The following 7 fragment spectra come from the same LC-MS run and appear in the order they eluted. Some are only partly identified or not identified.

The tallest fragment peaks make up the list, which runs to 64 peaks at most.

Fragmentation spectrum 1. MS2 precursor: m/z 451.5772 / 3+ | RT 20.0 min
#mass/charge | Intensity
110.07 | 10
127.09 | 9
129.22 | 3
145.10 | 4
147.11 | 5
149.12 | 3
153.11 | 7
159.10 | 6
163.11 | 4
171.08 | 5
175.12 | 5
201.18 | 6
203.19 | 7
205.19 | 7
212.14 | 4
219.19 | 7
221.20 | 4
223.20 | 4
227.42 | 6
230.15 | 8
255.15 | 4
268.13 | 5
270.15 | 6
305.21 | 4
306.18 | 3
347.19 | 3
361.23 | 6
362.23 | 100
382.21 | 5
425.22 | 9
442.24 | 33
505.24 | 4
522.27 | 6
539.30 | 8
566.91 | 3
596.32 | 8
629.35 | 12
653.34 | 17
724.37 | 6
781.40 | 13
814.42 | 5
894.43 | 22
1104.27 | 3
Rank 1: (itraq8)-GPP(ox)GAGGPP(ox)GPR - 0.75
Measured neutral mass: 1351.710 Da
Peak annotations: {"internal-P(ox)G": 171.08, "y1": 175.12, "y2-17": 255.15, "internal-PP(ox)G": 268.13, "y5^2+": 270.15, "b1": 362.23, "y4-17": 425.22, "y4": 442.24, "y5-17": 522.27, "y5": 539.30, "y6": 596.32, "b4": 629.35, "y7": 653.34, "y8": 724.37, "y9": 781.40, "b7": 814.42, "y10": 894.43}

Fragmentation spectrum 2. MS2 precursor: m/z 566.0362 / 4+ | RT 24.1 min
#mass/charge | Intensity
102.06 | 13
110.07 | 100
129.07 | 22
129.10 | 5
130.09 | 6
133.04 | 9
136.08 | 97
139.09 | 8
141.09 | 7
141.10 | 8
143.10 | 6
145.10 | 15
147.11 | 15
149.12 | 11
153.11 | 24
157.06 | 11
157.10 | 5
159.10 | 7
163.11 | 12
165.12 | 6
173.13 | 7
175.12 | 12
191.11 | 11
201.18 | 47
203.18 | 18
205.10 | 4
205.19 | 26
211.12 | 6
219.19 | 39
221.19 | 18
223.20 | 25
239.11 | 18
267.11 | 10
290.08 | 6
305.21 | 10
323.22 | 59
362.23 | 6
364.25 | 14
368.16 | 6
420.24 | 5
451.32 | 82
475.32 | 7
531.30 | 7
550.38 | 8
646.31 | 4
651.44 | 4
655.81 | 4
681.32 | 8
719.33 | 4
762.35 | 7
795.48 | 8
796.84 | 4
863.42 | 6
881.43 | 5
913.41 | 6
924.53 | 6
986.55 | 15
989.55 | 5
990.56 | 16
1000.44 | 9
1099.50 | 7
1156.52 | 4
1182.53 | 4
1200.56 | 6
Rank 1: (itraq8)-S(-h2o)SYSC(cam)EVTHEGSTVK(itraq8) - 0.25; alternatively (itraq8)-SS(-h2o)YSC(cam)EVTHEGSTVK(itraq8) - 0.25; alternatively (itraq8)-SSYS(-h2o)C(cam)EVTHEGSTVK(itraq8) - 0.25; alternatively (itraq8)-SSYSC(cam)E(-h2o)VTHEGSTVK(itraq8) - 0.10
These differ only in where the modification sits.
Measured neutral mass: 2260.116 Da
Peak annotations under the best match: {"imm(E)": 102.06, "imm(H)": 110.07, "imm(C(cam))": 133.04, "imm(Y)": 136.08, "tag ion": 305.21, "internal-THE": 368.16, "y1": 451.32, "y7^2+": 531.30, "y2": 550.38, "y3": 651.44, "b11^2+": 762.35, "y5": 795.48, "b12-18^2+": 796.84, "y6": 924.53, "b6": 1000.44, "b7": 1099.50, "b8-18": 1182.53, "b8": 1200.56}

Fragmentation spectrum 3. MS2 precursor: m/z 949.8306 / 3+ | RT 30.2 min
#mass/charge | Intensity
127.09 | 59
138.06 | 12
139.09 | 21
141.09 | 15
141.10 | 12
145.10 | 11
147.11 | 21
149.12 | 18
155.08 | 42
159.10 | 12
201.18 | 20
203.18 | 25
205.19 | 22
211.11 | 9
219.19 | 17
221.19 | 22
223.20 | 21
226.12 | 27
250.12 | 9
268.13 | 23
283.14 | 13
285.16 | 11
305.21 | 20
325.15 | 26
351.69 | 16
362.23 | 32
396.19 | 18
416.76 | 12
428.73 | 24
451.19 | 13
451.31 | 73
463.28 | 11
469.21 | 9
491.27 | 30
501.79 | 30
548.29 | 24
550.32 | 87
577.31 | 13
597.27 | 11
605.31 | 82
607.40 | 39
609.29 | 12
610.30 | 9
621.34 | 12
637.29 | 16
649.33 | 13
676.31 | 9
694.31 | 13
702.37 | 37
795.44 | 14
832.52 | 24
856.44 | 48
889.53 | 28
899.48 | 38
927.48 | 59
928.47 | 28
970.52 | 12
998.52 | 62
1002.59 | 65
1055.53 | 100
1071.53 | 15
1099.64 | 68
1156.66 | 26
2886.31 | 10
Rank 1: (itraq8)-GEGGPPGAAGPP(ox)GGSGPAGPP(ox)GPQGVK(itraq8) - 0.65
Measured neutral mass: 2846.470 Da
Peak annotations: {"internal-GP-28": 127.09, "internal-GP": 155.08, "internal-PP(ox)": 211.11, "internal-GPP(ox)": 268.13, "internal-QGV": 285.16, "tag ion": 305.21, "internal-GPP(ox)G": 325.15, "b1": 362.23, "internal-P(ox)GPQ": 396.19, "y5^2+": 416.76, "y1": 451.31, "a2": 463.28, "b2": 491.27, "y7^2+": 501.79, "b3": 548.29, "y8^2+": 550.32, "b4": 605.31, "y3": 607.40, "b5": 702.37, "y5": 832.52, "b7": 856.44, "y6": 889.53, "a8": 899.48, "b8": 927.48, "a9": 970.52, "b9": 998.52, "y7": 1002.59, "b10": 1055.53, "y8": 1099.64, "y9": 1156.66}

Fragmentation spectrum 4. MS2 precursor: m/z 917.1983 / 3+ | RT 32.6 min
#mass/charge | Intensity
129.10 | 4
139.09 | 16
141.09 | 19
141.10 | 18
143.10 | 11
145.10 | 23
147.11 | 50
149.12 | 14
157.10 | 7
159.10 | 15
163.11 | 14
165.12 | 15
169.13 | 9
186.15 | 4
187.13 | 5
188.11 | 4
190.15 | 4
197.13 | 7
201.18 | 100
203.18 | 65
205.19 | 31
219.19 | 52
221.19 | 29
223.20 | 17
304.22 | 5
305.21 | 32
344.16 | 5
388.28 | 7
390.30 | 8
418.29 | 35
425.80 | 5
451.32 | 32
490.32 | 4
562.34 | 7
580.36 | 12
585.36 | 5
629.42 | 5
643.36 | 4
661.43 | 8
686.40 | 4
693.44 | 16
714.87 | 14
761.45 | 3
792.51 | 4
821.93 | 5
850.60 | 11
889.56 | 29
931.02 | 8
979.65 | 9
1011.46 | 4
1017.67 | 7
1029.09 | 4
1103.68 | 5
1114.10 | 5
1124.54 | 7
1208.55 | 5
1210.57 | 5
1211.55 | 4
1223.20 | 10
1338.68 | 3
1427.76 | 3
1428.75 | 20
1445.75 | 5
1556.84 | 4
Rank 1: unidentified
Measured neutral mass: 2748.573 Da

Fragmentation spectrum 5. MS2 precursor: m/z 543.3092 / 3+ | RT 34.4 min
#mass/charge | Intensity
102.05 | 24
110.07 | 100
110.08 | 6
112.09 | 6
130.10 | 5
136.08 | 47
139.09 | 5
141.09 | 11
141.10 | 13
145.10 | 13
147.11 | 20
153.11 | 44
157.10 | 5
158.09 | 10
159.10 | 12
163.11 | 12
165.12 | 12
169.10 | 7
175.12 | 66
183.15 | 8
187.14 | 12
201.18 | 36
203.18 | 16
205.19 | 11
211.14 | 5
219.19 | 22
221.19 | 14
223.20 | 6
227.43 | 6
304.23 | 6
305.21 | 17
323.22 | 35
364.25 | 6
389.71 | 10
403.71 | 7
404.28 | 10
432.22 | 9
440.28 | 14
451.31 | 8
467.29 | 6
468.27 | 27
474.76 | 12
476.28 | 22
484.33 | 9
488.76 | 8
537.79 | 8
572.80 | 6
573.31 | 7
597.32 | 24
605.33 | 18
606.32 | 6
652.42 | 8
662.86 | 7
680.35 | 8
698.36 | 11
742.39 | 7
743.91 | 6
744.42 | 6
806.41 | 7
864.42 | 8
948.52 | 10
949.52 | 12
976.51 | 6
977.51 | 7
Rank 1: (itraq8)-VHNEGLPAPIVR + a sodium ion in place of a proton (+21.982 Da) (site open) - 0.90
Measured neutral mass: 1626.906 Da
Peak annotations: {"imm(H)": 110.07, "imm(R-17)": 112.09, "y1-17": 158.09, "y1": 175.12, "b4^2+": 403.71, "b1": 404.28, "b5^2+": 432.22, "y4-17": 467.29, "y4": 484.33, "b6^2+": 488.76, "b8^2+": 572.80, "b8^2+ M+1": 573.31, "y6": 652.42, "b4": 806.41, "a6": 948.52, "a6 M+1": 949.52, "b6": 976.51, "b6 M+1": 977.51}

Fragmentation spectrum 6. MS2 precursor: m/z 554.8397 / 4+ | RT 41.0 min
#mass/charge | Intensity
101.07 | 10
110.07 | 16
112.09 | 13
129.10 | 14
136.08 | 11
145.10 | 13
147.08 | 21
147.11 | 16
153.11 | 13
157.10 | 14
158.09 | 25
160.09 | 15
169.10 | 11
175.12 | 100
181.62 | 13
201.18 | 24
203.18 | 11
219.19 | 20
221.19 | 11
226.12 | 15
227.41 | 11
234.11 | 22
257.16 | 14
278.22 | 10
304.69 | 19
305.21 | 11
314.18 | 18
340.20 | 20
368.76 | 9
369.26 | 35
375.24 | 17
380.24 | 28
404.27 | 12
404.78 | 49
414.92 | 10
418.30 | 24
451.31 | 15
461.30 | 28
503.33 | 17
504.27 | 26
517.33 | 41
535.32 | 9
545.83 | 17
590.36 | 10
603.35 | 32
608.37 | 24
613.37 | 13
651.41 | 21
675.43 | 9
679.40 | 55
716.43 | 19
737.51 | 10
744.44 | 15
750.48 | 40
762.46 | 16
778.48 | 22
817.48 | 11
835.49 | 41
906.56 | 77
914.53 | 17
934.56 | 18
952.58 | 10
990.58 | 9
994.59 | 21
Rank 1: (itraq8)-K(itraq8)APQVST(-h2o)PTLVEISR - 0.50; alternatively (itraq8)-K(itraq8)APQVS(-h2o)TPTLVEISR - 0.35
These differ only in where the modification sits.
Measured neutral mass: 2215.330 Da
Peak annotations under the best match: {"imm(Q)": 101.07, "imm(R-17)": 112.09, "y1-17": 158.09, "y1": 175.12, "b1^2+": 369.26, "y3": 375.24, "b2^2+": 404.78, "y4": 504.27, "b4^2+": 517.33, "y5": 603.35, "y6": 716.43, "b1": 737.51, "y7": 817.48, "y8": 914.53}

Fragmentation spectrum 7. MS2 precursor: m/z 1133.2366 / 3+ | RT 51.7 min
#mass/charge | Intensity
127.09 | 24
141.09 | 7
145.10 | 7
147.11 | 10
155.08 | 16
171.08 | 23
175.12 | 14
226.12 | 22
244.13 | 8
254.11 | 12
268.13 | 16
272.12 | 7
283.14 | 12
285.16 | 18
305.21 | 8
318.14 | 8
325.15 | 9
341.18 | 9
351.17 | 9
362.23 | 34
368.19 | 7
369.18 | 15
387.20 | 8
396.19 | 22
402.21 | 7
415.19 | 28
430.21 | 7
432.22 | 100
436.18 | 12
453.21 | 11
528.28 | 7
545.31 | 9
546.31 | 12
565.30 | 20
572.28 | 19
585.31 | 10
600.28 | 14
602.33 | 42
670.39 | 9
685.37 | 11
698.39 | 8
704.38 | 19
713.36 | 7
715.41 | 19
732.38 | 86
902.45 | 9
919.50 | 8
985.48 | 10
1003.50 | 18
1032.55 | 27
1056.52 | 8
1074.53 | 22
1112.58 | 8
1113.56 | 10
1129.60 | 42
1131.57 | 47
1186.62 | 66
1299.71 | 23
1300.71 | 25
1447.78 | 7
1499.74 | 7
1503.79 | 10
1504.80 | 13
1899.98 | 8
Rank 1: (itraq8)-GPSGEP(ox)GTAGPP(ox)GTP(ox)GPQGFLGPP(ox)GFLGLP(ox)GSR - 0.65
Measured neutral mass: 3396.688 Da
Peak annotations: {"internal-GP-28": 127.09, "internal-GP": 155.08, "internal-P(ox)G": 171.08, "y1": 175.12, "internal-PQ": 226.12, "internal-P(ox)GT-18": 254.11, "internal-GPP(ox)": 268.13, "internal-P(ox)GT": 272.12, "internal-GPQ": 283.14, "internal-P(ox)GF": 318.14, "internal-GPP(ox)G": 325.15, "internal-GLP(ox)G": 341.18, "b1": 362.23, "internal-PP(ox)GT": 369.18, "internal-P(ox)GPQ": 396.19, "y4-17": 415.19, "internal-PQGF": 430.21, "y4": 432.22, "internal-P(ox)GPQG": 453.21, "y5-17": 528.28, "y5": 545.31, "b3": 546.31, "y11^2+": 565.30, "y6-17": 585.31, "internal-P(ox)GPQGF": 600.28, "y6": 602.33, "y7-17": 698.39, "a5": 704.38, "y7": 715.41, "b5": 732.38, "b7": 902.45, "y9": 919.50, "b8-18": 985.48, "b8": 1003.50, "y10": 1032.55, "b9-18": 1056.52, "b9": 1074.53, "y11-17": 1112.58, "b10-18": 1113.56, "y11": 1129.60, "b10": 1131.57, "y12": 1186.62, "y13": 1299.71, "y13 M+1": 1300.71, "b14": 1499.74, "y15": 1503.79, "y15 M+1": 1504.80}

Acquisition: The sample under study is from Capra hircus. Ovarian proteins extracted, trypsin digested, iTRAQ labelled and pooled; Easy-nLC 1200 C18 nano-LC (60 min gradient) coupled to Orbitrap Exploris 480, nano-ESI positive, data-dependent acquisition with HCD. Experimental condition: strain: Anhui white goat; material: ovary; itraq mix: prepubertal and pubertal ovaries. The digest was prepared with trypsin.